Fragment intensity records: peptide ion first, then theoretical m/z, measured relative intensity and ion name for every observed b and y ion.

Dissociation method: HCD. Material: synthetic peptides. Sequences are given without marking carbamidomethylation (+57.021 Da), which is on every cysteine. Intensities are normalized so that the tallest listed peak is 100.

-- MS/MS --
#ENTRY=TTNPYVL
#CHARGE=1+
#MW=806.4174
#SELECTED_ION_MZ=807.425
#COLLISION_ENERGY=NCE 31
m/e       rel_int   assignment
203.1026  13        b2
231.1703  22        y2
317.1456  38        b3
394.2336  12        y3
414.1983  47        b4
491.2864  100       y4
577.2617  26        b5
605.3293  9         y5
676.3301  21        b6

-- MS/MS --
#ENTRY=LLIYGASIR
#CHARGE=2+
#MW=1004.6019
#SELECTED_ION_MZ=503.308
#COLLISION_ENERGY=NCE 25
m/e       rel_int   assignment
175.1190  2         y1
227.1754  83        b2
333.6821  2         y6(2+)
340.2595  20        b3
375.2350  3         y3
390.2242  14        y7(2+)
446.2722  5         y4
446.7662  2         y8(2+)
503.2936  67        y5
666.3569  100       y6
779.4410  78        y7
892.5251  6         y8

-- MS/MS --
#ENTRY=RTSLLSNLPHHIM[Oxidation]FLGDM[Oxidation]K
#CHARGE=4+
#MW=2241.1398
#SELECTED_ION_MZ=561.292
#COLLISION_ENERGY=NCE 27
m/e       rel_int   assignment
147.1128  3         y1
286.1818  6         b5(2+)
294.1482  27        y2
329.6978  6         b6(2+)
345.1881  5         b3
386.7192  2         b7(2+)
437.1959  2         y7(2+)
443.2613  7         b8(2+)
453.2179  13        y11(3+)
458.2722  53        b4
466.1966  15        y4
490.9126  2         y12(3+)
493.7379  1         y8(2+)
506.2733  12        b13(3+)
528.9269  2         y13(3+)
555.2961  10        b14(3+)
557.9376  7         y14(3+)
560.3171  2         b10(2+)
562.2674  5         y9(2+)
571.3562  34        b5
579.2807  5         y5
628.8466  7         b11(2+)
630.7968  9         y10(2+)
650.3403  17        b17(3+)
658.3882  13        b6
679.3232  100       y11(2+)
685.3886  3         b12(2+)
726.3491  7         y6
735.8652  8         y12(2+)
758.9063  5         b13(2+)
772.4312  74        b7
792.8867  12        y13(2+)
832.4405  7         b14(2+)
836.4027  22        y14(2+)
873.3845  3         y7
885.5153  7         b8
986.4686  2         y8
1123.5275 5         y9